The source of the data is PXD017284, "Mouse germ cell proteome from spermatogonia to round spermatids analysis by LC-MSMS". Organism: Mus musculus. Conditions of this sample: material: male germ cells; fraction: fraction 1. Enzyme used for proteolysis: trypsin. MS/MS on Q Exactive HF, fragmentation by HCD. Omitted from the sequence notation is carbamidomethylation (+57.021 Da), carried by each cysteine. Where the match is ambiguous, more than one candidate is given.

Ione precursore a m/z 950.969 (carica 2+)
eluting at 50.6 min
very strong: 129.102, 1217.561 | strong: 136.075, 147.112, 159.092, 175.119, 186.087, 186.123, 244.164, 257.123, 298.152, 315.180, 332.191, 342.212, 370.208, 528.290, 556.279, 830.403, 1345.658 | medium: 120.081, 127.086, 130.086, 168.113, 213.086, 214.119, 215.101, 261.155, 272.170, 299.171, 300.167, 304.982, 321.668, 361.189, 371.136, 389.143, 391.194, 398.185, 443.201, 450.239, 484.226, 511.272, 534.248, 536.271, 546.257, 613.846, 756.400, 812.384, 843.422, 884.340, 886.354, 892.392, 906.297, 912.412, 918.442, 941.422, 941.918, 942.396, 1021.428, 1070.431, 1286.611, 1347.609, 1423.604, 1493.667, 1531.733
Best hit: AGGALWKPVESAAESDAGGK
Probability: 0.99
Calculated mass: 1899.9327 Da
Cleavages seen: 11 of 19
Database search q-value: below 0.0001
Organism: Mus musculus
Precursor neutral mass: 1899.923 Da
What each peak is:
129.10  y1-H2O
130.09  y1-NH3
147.11  y1
159.09  Imm-W
186.09  b3
186.12  y2-H2O
257.12  b4
261.16  y3
299.17  internal-GGAL
332.19  y4
342.21  a5
370.21  b5
528.29  a6
534.25  y6
556.28  b6
812.38  b17-NH3++
892.39  y10
1021.43  y11
1217.56  y13
1345.66  y14
1531.73  y15